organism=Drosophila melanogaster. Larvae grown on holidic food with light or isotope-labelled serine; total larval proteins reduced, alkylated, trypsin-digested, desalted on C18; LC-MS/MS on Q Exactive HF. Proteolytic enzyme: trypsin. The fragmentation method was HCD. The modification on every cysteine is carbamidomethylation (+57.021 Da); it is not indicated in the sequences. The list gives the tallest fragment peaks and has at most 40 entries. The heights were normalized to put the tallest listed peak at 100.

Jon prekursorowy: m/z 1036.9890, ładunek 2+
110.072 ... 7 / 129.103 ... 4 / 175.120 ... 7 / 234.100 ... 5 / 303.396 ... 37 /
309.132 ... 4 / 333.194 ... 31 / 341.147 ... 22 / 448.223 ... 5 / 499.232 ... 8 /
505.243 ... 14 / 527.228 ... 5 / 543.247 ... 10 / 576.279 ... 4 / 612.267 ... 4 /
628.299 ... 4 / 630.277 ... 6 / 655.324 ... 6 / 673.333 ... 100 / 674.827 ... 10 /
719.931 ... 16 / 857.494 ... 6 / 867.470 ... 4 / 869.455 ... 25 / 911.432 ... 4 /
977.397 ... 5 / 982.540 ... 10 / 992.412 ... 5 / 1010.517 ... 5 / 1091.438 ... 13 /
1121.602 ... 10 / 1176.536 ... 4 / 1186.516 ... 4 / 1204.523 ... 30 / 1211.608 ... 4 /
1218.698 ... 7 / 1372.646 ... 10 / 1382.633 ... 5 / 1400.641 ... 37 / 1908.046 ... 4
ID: GGHGPHSTMNDLPVPAGDWK
Est. probability: 0.99
Mods: none
Formula: C90H133N27O28S
Monoisotopic mass: 2071.9534 Da
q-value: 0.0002
Organism: Drosophila melanogaster
Neutral mass: 2071.963 Da
Order taken from the database: G1-H3, P5-H6, T8-M9, N10-D11, P13-V14, W19-K20
Peaks accounted for:
110.072  H immonium
129.103  y(1)-H2O
234.100  b(3)-H2O
309.132  b(4)
333.194  y(2)
341.147  int(PAGD)
448.223  y(3)
505.243  y(4)
527.228  int(PAGDW)
543.247  b(6)
576.279  y(5)
612.267  b(7)-H2O
630.277  b(7)
655.324  y(6)-H2O
673.333  y(6)
869.455  y(8)
911.432  y(17)²⁺
982.540  y(9)
1091.438  b(11)
1186.516  b(12)-H2O
1204.523  b(12)
1211.608  y(11)
1372.646  a(14)
1382.633  b(14)-H2O
1400.641  b(14)